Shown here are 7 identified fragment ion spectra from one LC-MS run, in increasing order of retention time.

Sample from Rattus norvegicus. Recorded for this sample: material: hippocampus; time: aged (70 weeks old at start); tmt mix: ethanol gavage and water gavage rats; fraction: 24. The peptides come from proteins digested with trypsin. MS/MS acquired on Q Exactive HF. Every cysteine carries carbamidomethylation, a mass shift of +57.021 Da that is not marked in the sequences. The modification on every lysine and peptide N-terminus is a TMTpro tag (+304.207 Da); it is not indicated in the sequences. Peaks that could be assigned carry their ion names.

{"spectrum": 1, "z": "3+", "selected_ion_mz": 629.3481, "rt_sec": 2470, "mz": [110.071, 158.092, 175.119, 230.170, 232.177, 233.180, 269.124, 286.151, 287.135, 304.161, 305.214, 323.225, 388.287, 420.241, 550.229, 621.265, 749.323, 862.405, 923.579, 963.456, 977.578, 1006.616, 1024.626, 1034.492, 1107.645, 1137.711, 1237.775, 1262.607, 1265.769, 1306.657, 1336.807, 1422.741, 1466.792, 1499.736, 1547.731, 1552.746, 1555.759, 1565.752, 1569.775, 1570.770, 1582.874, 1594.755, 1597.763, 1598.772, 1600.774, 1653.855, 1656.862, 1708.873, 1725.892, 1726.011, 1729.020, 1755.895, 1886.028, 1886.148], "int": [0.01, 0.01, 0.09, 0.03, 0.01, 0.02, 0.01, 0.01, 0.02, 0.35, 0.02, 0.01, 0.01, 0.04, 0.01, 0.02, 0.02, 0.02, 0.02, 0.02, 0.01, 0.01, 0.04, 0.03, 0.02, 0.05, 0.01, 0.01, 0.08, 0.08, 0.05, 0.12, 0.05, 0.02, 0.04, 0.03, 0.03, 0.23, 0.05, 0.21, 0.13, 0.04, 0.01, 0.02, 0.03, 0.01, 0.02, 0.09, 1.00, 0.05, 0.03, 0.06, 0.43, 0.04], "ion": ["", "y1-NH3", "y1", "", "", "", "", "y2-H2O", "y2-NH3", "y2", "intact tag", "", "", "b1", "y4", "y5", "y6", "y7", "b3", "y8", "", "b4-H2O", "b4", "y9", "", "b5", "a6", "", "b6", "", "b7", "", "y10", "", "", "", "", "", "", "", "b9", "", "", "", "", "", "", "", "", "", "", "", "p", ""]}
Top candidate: DKATLQAMDER (0.99)

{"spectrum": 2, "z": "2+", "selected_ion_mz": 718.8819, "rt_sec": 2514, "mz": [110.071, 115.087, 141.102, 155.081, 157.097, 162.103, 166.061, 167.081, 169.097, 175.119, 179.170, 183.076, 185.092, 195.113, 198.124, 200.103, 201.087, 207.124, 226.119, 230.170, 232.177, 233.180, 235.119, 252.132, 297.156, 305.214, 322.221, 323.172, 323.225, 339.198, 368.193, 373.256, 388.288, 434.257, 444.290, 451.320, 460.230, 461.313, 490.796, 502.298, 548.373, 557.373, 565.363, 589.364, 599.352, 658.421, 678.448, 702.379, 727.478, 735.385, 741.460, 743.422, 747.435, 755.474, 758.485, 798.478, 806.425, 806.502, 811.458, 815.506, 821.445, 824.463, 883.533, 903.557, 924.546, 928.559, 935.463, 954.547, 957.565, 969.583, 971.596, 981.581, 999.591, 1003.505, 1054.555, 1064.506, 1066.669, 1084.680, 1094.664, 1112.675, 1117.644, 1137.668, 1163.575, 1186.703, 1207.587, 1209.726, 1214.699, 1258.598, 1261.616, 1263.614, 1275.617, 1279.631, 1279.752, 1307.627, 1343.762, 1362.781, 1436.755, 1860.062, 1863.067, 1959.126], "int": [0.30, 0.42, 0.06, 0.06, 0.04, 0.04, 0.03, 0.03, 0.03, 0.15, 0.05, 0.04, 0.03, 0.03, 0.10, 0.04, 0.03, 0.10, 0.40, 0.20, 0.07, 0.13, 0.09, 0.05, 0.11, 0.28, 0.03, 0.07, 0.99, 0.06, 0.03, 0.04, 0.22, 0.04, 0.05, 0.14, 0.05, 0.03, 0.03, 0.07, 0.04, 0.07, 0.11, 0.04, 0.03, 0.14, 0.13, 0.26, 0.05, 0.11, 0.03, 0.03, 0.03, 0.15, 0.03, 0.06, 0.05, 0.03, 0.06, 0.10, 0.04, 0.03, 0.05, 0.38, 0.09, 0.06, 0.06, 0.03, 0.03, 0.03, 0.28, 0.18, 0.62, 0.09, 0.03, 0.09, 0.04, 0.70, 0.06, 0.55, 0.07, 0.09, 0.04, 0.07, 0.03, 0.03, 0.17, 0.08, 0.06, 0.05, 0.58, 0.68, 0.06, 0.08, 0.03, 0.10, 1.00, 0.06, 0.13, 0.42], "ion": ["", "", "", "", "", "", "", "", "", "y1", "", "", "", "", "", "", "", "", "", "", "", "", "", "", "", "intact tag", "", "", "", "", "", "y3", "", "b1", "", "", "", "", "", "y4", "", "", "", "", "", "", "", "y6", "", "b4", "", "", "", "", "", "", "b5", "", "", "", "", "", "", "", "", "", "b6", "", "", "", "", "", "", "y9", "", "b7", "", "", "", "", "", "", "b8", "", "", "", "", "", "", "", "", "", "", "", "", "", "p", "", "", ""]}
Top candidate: ESVDAEEVVR (0.90)

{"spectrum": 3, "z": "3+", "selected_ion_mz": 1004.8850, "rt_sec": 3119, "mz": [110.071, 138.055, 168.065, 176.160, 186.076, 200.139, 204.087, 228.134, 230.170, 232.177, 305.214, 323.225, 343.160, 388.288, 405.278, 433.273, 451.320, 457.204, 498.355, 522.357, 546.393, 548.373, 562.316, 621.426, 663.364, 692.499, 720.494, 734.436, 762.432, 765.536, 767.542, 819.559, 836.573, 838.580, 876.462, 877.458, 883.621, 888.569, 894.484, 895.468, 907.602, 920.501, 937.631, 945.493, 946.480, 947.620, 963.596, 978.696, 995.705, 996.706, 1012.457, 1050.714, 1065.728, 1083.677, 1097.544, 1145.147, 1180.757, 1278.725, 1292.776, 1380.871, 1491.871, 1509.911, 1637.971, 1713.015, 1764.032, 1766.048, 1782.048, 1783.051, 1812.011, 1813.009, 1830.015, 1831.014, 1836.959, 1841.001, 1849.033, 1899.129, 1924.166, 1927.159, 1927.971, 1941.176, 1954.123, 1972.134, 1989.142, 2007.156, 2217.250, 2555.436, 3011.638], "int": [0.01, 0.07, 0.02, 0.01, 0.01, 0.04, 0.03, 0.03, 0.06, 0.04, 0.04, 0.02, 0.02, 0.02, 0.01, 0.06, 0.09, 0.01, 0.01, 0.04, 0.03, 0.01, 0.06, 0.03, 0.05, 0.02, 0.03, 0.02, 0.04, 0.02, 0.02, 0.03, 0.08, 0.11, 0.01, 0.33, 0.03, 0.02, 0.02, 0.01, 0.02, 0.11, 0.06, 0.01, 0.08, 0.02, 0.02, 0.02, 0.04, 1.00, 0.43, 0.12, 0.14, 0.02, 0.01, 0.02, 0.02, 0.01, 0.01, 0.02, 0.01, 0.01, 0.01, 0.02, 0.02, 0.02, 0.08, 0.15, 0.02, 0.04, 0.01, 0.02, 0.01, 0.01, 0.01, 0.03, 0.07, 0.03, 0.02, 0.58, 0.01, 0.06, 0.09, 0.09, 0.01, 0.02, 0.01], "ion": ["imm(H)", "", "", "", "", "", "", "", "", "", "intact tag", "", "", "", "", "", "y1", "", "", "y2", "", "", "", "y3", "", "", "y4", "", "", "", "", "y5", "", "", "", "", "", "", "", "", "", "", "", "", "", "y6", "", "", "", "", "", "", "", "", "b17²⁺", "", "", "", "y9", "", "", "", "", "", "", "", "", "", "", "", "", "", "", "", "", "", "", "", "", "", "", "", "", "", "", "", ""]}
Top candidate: NIDNPAVADIYTEHAHQVVVAK (0.90)

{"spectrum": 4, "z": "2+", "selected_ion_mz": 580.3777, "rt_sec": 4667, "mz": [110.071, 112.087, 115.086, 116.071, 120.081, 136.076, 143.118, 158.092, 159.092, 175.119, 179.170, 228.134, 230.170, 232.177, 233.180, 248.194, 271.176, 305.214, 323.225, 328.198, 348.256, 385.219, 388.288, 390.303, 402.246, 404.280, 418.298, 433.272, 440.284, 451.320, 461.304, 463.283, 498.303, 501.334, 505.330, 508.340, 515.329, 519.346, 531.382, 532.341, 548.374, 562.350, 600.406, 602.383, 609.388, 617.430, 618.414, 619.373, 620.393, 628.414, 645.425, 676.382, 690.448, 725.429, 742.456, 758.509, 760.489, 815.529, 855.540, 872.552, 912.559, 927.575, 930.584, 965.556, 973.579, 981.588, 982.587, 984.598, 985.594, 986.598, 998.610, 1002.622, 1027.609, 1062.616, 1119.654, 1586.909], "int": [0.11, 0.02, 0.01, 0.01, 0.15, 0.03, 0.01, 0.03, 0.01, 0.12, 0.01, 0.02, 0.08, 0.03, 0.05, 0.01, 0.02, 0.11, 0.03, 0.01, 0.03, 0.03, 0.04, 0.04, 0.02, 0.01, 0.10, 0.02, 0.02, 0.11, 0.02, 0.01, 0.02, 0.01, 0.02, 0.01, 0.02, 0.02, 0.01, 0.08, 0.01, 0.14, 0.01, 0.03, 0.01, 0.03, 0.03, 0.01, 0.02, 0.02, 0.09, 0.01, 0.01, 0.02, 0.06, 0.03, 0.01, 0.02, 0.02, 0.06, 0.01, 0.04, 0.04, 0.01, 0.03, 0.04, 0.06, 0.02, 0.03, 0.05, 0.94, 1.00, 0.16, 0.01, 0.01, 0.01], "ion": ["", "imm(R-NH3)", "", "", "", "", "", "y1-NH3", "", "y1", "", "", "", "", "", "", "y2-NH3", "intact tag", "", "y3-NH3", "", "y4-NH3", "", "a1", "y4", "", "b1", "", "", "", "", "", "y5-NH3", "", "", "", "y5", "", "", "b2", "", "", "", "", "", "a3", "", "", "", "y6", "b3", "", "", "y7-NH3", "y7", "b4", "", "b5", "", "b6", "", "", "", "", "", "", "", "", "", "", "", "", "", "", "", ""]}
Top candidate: LNILGGLR (0.99)

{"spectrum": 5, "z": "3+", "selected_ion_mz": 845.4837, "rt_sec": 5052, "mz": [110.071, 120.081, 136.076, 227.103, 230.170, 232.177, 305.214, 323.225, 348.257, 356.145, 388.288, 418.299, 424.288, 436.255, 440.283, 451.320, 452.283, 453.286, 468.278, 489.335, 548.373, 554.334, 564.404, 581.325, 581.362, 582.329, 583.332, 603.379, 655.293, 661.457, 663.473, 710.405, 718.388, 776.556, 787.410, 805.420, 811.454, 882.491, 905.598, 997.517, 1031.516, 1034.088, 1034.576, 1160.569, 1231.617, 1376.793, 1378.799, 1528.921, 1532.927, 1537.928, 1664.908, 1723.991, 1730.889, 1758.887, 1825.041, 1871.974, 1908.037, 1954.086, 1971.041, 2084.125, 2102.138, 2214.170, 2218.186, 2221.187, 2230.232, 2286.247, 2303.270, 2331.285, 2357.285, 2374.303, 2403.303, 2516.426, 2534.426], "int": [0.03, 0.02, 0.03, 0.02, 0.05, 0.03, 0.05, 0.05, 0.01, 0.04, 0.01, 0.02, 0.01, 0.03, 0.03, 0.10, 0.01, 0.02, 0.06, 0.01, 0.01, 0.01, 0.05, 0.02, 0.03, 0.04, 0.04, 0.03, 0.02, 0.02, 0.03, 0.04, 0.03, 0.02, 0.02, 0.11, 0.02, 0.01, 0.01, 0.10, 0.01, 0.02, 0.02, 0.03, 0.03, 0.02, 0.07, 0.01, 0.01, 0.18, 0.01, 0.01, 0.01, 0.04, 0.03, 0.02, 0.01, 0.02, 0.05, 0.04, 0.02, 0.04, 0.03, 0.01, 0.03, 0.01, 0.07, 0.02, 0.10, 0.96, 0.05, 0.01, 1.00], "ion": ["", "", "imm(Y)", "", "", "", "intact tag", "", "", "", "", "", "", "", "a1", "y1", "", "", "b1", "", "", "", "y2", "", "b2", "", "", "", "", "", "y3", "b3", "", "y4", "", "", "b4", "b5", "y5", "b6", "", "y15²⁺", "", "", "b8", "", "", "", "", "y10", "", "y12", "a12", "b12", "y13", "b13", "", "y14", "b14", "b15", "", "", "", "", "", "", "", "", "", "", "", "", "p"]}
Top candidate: YLETADYAIREEIVLK (0.99)

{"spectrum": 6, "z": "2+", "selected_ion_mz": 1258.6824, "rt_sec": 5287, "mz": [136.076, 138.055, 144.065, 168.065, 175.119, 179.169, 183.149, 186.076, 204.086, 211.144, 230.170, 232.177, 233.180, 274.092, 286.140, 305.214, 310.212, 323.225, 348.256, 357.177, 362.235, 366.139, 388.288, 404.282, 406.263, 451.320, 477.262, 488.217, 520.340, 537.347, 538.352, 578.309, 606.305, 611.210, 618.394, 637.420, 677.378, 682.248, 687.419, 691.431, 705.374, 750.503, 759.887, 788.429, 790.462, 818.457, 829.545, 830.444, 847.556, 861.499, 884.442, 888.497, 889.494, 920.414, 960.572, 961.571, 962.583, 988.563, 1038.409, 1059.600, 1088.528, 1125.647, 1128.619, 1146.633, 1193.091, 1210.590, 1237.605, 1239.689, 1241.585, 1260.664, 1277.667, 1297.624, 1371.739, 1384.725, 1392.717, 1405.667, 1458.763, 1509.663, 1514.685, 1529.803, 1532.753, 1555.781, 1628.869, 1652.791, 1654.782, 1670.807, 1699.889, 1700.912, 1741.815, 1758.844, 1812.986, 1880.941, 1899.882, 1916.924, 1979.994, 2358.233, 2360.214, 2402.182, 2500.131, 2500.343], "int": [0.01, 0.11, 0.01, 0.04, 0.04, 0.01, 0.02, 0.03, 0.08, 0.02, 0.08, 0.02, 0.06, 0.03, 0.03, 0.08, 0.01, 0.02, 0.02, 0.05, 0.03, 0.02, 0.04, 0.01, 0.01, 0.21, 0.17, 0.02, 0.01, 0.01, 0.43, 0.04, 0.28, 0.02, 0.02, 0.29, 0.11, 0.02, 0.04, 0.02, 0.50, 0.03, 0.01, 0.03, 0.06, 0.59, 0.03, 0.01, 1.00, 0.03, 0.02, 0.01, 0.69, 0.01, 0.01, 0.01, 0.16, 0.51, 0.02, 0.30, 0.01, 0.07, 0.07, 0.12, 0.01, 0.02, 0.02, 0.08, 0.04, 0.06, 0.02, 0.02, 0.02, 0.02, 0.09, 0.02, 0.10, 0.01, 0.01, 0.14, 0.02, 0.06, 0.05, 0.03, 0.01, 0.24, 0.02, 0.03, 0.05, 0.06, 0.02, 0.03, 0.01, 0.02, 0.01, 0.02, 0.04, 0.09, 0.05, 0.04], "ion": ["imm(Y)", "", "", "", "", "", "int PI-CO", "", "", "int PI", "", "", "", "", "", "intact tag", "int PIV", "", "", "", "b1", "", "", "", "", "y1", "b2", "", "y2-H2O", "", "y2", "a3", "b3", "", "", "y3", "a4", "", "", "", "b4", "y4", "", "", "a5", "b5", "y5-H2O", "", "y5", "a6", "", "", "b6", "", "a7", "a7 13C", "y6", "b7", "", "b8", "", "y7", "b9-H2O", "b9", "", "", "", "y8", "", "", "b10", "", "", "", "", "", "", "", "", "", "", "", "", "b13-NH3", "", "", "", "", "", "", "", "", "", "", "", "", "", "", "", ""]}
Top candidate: GDEVIAVASMNYDPIVSK (0.99)

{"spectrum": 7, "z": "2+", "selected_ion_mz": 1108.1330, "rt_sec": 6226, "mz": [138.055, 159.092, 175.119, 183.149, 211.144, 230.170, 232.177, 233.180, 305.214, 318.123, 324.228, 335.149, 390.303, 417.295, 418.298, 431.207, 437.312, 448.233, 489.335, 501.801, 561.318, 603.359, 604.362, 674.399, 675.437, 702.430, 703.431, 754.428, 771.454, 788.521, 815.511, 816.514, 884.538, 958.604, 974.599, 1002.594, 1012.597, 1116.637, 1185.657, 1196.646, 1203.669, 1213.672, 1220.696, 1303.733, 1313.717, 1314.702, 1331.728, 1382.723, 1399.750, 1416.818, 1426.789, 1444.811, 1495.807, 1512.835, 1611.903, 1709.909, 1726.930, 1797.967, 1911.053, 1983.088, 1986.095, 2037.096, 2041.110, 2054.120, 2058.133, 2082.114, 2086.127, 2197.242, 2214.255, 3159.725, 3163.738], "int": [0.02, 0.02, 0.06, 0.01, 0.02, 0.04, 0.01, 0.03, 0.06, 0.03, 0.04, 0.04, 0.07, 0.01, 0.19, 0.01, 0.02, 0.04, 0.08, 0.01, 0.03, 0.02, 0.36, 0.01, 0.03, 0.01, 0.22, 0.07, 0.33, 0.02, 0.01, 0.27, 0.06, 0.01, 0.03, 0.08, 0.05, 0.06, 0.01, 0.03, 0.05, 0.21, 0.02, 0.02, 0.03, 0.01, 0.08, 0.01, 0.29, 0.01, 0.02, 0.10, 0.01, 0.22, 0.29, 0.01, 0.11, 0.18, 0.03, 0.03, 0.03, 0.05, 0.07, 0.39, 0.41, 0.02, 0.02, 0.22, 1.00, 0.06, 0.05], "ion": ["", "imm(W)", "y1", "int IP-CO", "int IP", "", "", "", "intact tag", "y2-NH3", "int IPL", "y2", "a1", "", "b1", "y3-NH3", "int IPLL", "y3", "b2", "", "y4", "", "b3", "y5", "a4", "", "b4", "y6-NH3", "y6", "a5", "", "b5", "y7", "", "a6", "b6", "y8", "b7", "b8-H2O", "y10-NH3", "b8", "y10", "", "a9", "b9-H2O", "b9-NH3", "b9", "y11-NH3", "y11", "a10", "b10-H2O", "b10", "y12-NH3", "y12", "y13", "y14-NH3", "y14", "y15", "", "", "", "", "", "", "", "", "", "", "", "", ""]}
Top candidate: LADVLWNSQIPLLICR (0.99)